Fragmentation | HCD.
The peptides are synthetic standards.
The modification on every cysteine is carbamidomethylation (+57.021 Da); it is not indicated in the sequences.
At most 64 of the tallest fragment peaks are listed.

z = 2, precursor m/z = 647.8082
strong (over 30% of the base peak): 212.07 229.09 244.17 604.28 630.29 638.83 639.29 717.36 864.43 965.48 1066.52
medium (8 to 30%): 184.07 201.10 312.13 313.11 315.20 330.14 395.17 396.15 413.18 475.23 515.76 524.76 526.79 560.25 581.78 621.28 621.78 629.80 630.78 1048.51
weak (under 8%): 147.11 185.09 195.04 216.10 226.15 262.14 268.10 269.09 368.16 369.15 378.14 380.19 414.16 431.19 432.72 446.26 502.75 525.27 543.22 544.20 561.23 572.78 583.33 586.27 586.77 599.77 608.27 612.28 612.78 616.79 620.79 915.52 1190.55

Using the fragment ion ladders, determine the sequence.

The precursor at m/z 647.8082 with charge 2+ has a neutral mass of 1293.602 Da.

y fragments, read from the C-terminus, starting with one water and one proton (19.018):
y1 147.11: +128.09 = K
y2 244.17: +97.06 = P
y3 315.20: +71.03 = A
y4 475.23: +160.03 = C(+57.02)
y5 604.28: +129.05 = E
y6 717.36: +113.08 = L/I
y7 864.43: +147.07 = F
y8 965.48: +101.05 = T
y9 1066.52: +101.04 = T
Going from the last y ion to the whole peptide (MH+): 228.09 = possibly M + P, or N + N (order not shown)

Beginning at a proton (1.007), read the b ions from the N-terminus:
b2 229.09: +228.08 = possibly M + P, or N + N (order not shown)
b3 330.14: +101.05 = T
b4 431.19: +101.05 = T

The steps fix {228.08}TTFLECAPK, where a mass stands for residues that they leave open. L stands for leucine or isoleucine, which have the same mass.

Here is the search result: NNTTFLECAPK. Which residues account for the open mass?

NN weighs 228.086, for the gap of 228.08.
The whole peptide comes to 1293.602 Da, against 1293.602 measured.

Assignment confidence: very strong
Fragment ions: 147.11 y1; 201.10 a2; 212.07 b2-NH3; 216.10 internal NT; 226.15 y2-H2O; 229.09 b2; 244.17 y2; 312.13 b3-H2O; 313.11 b3-NH3; 315.20 y3; 330.14 b3; 413.18 b4-H2O; 414.16 b4-NH3; 431.19 b4; 432.72 y7++; 475.23 y4; 524.76 y9-H2O++; 560.25 b5-H2O; 561.23 b5-NH3; 581.78 y10-H2O++; 586.27 y5-H2O; 604.28 y5; 639.29 parent-NH3++; 717.36 y6; 864.43 y7; 965.48 y8; 1048.51 y9-H2O; 1066.52 y9